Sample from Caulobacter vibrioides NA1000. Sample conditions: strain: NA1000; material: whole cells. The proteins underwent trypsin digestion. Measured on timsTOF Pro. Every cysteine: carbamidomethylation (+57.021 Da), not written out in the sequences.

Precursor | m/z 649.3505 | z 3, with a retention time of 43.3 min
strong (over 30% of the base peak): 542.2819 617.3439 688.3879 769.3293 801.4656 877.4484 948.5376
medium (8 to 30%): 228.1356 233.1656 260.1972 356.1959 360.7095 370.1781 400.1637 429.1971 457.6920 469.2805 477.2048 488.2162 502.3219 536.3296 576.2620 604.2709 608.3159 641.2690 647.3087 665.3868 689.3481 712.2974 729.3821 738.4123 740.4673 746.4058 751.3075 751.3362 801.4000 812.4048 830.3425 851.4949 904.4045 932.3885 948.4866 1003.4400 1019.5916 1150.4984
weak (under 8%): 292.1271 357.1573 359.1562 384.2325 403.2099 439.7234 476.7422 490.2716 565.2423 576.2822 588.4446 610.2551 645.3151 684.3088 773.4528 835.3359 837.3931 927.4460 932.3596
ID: LAGVQPTALFAMQSAEAIK, probability 90%
Mass error: -2.4 ppm | Backbone bonds with an ion: 7 of 18 | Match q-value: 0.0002 | Measured neutral mass: 1945.030 Da
Assigned peaks:
877.4484 → y8
729.3821 → y7-NH3
738.4123 → b8
851.4949 → b9
948.4866 → y9
746.4058 → y7
469.2805 → b5
260.1972 → y2